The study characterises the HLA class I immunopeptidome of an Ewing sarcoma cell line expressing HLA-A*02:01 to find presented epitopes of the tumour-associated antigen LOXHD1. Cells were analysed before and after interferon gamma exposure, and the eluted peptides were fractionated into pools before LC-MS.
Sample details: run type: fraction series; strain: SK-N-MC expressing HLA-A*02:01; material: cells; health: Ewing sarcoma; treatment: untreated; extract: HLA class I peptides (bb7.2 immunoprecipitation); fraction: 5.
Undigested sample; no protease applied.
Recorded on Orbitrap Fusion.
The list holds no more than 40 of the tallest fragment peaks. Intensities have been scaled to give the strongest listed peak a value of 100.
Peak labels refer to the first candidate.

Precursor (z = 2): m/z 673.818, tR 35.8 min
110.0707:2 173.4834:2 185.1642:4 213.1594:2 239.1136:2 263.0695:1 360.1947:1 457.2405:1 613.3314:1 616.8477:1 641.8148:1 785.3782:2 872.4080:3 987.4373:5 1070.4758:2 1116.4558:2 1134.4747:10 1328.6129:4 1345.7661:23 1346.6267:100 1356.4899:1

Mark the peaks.
457.2405 -> y4, 613.3314 -> y6 +GV, 785.3782 -> y8 +GD, 872.4080 -> y9 +S, 987.4373 -> y10 +D, 1134.4747 -> y11 +M[Oxidation], 213.1594 -> b2 +IV, 360.1947 -> b3 +M[Oxidation], 1070.4758 -> y11-CH4SO, 1116.4558 -> y11-H2O, 185.1642 -> a2, 641.8148 -> parent-CH4SO(2+), 1346.6267 -> parent, 110.0707 -> imm(H)

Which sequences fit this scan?
#1 IVM[Oxidation]DSGDGVTHTV, 0.99

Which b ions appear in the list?
b2 and b3.

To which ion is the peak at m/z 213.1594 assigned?
Ion: b2. m/z: 213.1594. Corresponds to the first 2 residues (IV), charge 1+.